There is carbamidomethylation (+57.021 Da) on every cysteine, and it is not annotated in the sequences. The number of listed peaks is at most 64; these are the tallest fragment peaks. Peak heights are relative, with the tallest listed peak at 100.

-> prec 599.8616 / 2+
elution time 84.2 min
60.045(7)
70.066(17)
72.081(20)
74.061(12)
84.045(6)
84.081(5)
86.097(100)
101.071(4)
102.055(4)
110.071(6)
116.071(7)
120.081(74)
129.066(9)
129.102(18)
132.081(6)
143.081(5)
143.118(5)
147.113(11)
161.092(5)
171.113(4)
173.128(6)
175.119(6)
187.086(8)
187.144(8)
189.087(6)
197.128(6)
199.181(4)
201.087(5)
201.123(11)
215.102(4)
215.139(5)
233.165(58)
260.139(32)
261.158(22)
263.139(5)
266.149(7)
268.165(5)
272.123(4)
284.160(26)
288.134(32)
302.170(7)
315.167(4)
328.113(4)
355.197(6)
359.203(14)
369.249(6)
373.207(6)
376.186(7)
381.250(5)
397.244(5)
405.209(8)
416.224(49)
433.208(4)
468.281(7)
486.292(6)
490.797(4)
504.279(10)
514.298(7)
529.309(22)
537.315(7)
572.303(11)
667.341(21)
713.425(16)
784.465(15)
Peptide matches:
* LSTIALALGPSR - 0.99
Monoisotopic mass: 1197.7081 Da
Bond coverage: 8 of 11
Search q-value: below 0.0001
From protein: Protein phosphatase 2 (Formerly 2A), regulatory subunit A (CNAG_07914, J9W0H1)
Position in protein: 33-44
Species: Cryptococcus neoformans
Order not shown by the fragments: L1-S2, L6-A7, P10-S11
Fragment ions: 60.05: immonium S | 70.07: immonium P | 74.06: immonium T | 86.10: immonium L/I | 173.13: a2+ | 175.12: y1+ | 201.12: b2+ | 268.17: int(LGP) | 284.16: b3-H2O+ | 302.17: b3+ | 355.20: int(LGPS) | 359.20: y3+ | 369.25: int(IALA) | 373.21: int(STIA) | 397.24: b4-H2O+ | 416.22: y4+ | 468.28: b5-H2O+ | 486.29: b5+ | 490.80: y10-H2O++ | 529.31: y5+ | 713.43: y7+ | 784.47: y8+

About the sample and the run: This one is from Cryptococcus neoformans VNI. The sample: strain: clinical isolate 2807 (VNI); material: cytoplasmic protein extract of yeast cells; medium: minimal medium. Cleavage enzyme: trypsin. Mass spectrometer used: Q Exactive HF.